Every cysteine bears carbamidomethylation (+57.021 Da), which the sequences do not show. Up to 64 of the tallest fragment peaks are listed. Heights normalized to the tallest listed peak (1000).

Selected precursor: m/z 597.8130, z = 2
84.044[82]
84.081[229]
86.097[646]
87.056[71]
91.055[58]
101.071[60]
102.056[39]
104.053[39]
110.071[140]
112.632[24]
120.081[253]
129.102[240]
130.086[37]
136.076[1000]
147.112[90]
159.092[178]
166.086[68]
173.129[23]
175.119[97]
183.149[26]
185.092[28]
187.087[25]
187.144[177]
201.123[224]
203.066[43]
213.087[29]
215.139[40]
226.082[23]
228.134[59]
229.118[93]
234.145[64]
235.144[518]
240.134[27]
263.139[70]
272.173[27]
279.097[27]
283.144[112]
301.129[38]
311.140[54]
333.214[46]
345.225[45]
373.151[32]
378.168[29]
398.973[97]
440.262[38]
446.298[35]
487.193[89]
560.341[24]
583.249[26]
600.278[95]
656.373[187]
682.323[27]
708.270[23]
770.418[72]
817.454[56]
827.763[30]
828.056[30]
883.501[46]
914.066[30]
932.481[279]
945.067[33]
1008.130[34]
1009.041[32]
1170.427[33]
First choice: YVDAWNLVSK [confident, 99%]
PTMs: none
Chemical formula: C56H83N13O16
Theoretical neutral mass: 1193.6081 Da
Share of listed intensity explained: 58%
Backbone bonds with an ion: 7 of 9
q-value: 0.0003
Protein match: Mitochondrial import inner membrane translocase subunit (G4VKK3)
Taxon: Schistosoma mansoni
Annotation: 147.112 is y1, 234.145 is y2, 333.214 is y3, 446.298 is y4, 560.341 is y5, 817.454 is y7, 932.481 is y8, 263.139 is b2, 378.168 is b3, 129.102 is y1-18, 130.086 is y1-17, 235.144 is a2, 228.134 is internal-NL, 301.129 is internal-WN, 373.151 is internal-DAW, 487.193 is internal-DAWN, 84.081 is imm K-17, 86.097 is imm L/I, 87.056 is imm N, 136.076 is imm Y, 159.092 is imm W

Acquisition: Sampled organism(s): Schistosoma mansoni. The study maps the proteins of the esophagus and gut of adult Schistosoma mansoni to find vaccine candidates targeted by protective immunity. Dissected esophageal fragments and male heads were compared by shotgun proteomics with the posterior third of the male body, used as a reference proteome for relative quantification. Recorded for this sample: material: esophageal fragment; time: adult, 45 days after mouse infection. The sample was digested using trypsin.